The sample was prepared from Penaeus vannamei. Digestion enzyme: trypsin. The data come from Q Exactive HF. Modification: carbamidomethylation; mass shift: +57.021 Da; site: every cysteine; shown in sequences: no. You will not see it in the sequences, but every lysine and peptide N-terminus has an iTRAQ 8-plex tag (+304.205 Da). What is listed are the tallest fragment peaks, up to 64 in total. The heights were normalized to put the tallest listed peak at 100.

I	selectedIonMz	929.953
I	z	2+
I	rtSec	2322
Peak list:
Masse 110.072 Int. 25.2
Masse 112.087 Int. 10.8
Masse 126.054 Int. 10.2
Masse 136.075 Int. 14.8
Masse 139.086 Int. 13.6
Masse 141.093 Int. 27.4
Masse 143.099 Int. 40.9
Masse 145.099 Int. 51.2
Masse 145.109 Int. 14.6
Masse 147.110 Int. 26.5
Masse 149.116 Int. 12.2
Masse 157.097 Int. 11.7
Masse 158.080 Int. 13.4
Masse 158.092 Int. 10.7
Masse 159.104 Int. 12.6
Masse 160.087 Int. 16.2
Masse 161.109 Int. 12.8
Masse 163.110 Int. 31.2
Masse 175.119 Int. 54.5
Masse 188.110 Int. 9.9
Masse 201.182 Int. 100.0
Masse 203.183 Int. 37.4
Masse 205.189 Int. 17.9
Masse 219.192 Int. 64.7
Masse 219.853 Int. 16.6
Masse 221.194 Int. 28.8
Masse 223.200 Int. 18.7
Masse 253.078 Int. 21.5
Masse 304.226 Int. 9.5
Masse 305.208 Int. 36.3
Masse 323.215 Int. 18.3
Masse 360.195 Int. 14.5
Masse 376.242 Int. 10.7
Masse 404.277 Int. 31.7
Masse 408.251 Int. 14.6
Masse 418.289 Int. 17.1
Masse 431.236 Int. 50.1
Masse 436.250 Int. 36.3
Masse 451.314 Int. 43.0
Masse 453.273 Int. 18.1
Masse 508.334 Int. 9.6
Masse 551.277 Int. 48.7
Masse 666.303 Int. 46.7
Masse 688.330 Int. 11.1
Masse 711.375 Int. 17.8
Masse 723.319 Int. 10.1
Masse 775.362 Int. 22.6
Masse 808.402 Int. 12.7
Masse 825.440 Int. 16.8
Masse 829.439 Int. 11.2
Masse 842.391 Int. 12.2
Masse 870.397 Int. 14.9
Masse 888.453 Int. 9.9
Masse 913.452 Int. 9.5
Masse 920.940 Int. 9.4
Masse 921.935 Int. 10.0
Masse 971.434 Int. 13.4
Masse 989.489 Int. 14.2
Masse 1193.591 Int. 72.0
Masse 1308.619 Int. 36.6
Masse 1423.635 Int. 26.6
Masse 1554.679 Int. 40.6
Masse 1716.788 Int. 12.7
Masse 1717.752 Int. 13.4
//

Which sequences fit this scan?
MDDGFTLSQEAGAGR
Estimated confidence: 99%
Lower-ranked matches: none close

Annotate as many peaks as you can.
imm(R-NH3)	112.087
y1-NH3	158.092
y1	175.119
intact tag	305.208
y4	360.195
a1	408.251
y5	431.236
b1	436.250
b2	551.277
b3	666.303
y7	688.330
b4	723.319
y8	775.362
a5	842.391
b5	870.397
y9	888.453
parent-H2O^2+	920.940
b6	971.434
y10	989.489
y12	1193.591
y13	1308.619
y14	1423.635

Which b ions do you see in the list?
b1, b2, b3, b4, b5 and b6.

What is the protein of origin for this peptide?
Uncharacterized protein (C7M84_004173, A0A3R7MI71), residues 90 to 104.